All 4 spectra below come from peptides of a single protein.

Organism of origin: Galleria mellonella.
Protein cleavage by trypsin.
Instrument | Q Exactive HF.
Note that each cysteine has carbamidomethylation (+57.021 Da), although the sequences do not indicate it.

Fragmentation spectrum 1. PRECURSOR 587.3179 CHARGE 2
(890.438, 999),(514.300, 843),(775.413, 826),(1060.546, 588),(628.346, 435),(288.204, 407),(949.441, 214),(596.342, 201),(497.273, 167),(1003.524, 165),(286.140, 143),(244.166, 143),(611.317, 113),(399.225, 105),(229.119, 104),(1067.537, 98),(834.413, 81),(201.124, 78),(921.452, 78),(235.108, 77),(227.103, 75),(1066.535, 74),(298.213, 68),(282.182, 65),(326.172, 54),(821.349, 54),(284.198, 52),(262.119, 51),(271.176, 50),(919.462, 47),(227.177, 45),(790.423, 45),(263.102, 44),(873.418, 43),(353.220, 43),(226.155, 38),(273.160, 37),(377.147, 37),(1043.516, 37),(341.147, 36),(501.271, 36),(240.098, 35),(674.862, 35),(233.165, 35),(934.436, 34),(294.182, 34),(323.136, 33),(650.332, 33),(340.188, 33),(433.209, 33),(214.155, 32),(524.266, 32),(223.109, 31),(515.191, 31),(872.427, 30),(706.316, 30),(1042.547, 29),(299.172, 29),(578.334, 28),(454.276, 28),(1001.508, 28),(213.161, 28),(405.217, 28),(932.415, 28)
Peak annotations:
| m/z | ion |
|---|---|
| 288.204 | y2+ +IR |
| 514.300 | y4+ +PE |
| 628.346 | y5+ +N |
| 775.413 | y6+ +F |
| 890.438 | y7+ +D |
| 1003.524 | y8+ +L |
| 1060.546 | y9+ +G |
| 284.198 | b3+ +LGL |
| 399.225 | b4+ +D |
| 271.176 | y2-NH3+ |
| 497.273 | y4-NH3+ |
| 611.317 | y5-NH3+ |
| 872.427 | y7-H2O+ |
| 873.418 | y7-NH3+ |
| 1043.516 | y9-NH3+ |
| 201.124 | internal LD-CO |
| 227.103 | internal PE |
| 229.119 | internal LD |
| 235.108 | internal DF-CO |
| 262.119 | internal FN |
| 263.102 | internal DF |
| 286.140 | internal GLD |
| 323.136 | internal NPE-H2O |
| 340.188 | internal PEI |
| 341.147 | internal NPE |
| 377.147 | internal DFN |
| 433.209 | internal GLDF |
Candidates:
#1 LGLDFNPEIR: near certain

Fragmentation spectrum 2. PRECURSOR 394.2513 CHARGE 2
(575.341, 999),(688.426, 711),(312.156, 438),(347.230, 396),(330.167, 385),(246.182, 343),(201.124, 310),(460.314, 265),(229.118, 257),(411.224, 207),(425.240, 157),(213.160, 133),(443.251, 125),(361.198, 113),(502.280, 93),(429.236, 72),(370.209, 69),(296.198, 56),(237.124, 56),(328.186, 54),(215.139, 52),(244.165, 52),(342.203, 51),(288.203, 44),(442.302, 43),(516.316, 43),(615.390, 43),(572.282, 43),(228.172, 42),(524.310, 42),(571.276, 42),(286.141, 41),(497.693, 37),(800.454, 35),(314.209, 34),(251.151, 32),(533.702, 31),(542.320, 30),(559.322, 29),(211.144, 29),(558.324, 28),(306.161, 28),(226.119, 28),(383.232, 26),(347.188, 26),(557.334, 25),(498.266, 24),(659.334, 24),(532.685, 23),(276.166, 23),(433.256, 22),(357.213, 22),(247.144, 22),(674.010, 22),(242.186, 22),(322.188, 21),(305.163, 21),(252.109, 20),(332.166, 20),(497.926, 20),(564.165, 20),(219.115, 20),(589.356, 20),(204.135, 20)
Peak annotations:
| m/z | ion |
|---|---|
| 246.182 | y2+ +VK |
| 347.230 | y3+ +T |
| 460.314 | y4+ +I |
| 575.341 | y5+ +D |
| 688.426 | y6+ +L |
| 213.160 | b2+ +VL |
| 328.186 | b3+ +D |
| 542.320 | b5+ +IT |
| 228.172 | y2-H2O+ |
| 442.302 | y4-H2O+ |
| 557.334 | y5-H2O+ |
| 524.310 | b5-H2O+ |
| 201.124 | internal TV |
| 215.139 | internal IT |
| 229.118 | internal LD |
| 296.198 | internal ITV-H2O |
| 312.156 | internal DIT-H2O |
| 314.209 | internal ITV |
| 330.167 | internal DIT |
| 342.203 | internal LDI |
| 429.236 | internal DITV |
| 443.251 | internal LDIT |
Candidates:
#1 VLDITVK: near certain

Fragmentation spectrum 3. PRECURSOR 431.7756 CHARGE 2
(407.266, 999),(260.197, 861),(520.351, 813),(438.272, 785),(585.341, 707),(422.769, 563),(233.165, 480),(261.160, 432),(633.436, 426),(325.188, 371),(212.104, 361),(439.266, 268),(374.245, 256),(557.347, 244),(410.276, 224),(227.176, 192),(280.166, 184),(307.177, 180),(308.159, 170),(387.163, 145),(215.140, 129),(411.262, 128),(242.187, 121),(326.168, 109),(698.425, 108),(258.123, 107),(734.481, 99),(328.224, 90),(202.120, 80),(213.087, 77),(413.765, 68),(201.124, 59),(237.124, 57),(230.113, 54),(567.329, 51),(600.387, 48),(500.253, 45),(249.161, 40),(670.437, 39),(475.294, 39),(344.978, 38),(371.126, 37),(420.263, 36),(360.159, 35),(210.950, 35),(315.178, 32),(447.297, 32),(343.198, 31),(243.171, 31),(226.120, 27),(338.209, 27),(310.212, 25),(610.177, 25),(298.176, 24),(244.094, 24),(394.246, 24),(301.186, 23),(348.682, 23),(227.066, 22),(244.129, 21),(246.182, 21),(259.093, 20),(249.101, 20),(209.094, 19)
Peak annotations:
| m/z | ion |
|---|---|
| 260.197 | y2+ +LK |
| 407.266 | y3+ +F |
| 520.351 | y4+ +L |
| 633.436 | y5+ +L |
| 734.481 | y6+ +T |
| 230.113 | b2+ +QT |
| 343.198 | b3+ +L |
| 242.187 | y2-H2O+ |
| 243.171 | y2-NH3+ |
| 212.104 | b2-H2O+ |
| 213.087 | b2-NH3+ |
| 325.188 | b3-H2O+ |
| 326.168 | b3-NH3+ |
| 438.272 | b4-H2O+ |
| 585.341 | b5-H2O+ |
| 698.425 | b6-H2O+ |
| 202.120 | a2+ |
| 422.769 | precursor-H2O++ |
| 215.140 | internal TL |
| 227.176 | internal LL |
| 233.165 | internal LF-CO |
| 261.160 | internal LF |
| 310.212 | internal TLL-H2O |
| 328.224 | internal TLL |
| 374.245 | internal LLF |
| 475.294 | internal TLLF |
Candidates:
#1 QTLLFLK: near certain

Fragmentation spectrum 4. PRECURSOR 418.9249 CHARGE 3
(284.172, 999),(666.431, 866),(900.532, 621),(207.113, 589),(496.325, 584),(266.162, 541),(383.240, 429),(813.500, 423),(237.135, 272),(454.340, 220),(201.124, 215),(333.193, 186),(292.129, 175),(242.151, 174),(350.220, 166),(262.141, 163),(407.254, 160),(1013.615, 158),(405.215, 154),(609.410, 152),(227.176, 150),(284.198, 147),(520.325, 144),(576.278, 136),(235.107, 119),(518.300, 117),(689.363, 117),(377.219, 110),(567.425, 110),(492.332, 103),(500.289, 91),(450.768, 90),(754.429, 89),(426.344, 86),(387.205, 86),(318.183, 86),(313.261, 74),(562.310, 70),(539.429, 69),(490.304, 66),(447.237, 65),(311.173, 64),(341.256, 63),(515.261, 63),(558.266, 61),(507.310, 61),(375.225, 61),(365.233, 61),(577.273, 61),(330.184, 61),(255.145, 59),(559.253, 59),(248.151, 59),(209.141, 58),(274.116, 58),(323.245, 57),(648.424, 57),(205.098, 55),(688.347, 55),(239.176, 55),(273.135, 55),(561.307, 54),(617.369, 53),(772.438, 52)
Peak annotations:
| m/z | ion |
|---|---|
| 284.172 | y2+ +HK |
| 383.240 | y3+ +V |
| 496.325 | y4+ +L |
| 609.410 | y5+ +I |
| 666.431 | y6+ +G |
| 813.500 | y7+ +F |
| 407.254 | y7++ |
| 900.532 | y8+ +S |
| 450.768 | y8++ |
| 1013.615 | y9+ +L |
| 507.310 | y9++ |
| 242.151 | b3+ +AGI |
| 266.162 | y2-H2O+ |
| 365.233 | y3-H2O+ |
| 201.124 | internal LS |
| 205.098 | internal FG |
| 207.113 | internal SF-CO |
| 209.141 | internal VH-CO |
| 227.176 | internal IL |
| 235.107 | internal SF |
| 237.135 | internal VH |
| 284.198 | internal GIL |
| 292.129 | internal SFG |
| 318.183 | internal FGI |
| 350.220 | internal LVH |
| 405.215 | internal LSFG |
Candidates:
#1 AGILSFGILVHK: near certain

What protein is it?
Uncharacterized protein LOC113510482 (LOC113510482, A0A6J1WG68).

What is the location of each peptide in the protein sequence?
LGLDFNPEIR (414-423), AGILSFGILVHK (425-436), QTLLFLK (923-929), VLDITVK (957-963).

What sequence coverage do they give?
Coverage 3% (36/1316 residues).